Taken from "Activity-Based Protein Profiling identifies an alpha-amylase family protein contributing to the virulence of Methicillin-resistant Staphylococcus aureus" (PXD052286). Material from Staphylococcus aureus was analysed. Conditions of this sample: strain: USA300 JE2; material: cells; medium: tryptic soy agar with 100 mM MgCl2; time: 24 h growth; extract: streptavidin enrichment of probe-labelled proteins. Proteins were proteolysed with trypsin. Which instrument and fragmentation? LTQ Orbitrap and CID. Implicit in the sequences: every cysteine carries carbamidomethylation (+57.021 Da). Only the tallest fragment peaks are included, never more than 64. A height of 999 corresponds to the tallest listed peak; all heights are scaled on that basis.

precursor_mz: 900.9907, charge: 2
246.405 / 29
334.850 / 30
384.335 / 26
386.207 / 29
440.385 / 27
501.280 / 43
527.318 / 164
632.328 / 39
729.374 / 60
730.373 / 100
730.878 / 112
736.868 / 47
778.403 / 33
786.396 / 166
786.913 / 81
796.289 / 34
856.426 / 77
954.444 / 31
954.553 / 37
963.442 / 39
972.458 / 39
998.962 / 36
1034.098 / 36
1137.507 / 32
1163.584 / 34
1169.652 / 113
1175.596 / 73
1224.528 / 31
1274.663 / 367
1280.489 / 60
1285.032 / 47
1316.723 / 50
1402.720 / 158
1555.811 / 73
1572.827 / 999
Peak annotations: [(527.32, "y6"), (632.33, "b5"), (954.55, "y10"), (1169.65, "y12"), (1175.60, "b10"), (1274.66, "b11"), (1316.72, "y13"), (1402.72, "b13"), (1555.81, "b15-NH3"), (1572.83, "b15")]
Leading candidate: ELELFTNSQLVGAGLPL
Confidence in the match: fairly confident, 90%
Mods: none
Chemical formula: C82H133N19O26
Calculated monoisotopic mass: 1799.9669 Da
Error: -0.0 ppm
Explained intensity: 62%
Bond coverage: 7 of 16
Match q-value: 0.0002
From protein: Threonine--tRNA ligase (thrS, P67584)
Protein positions: 249-265
Organism: Staphylococcus aureus
Observed mass: 1799.967 Da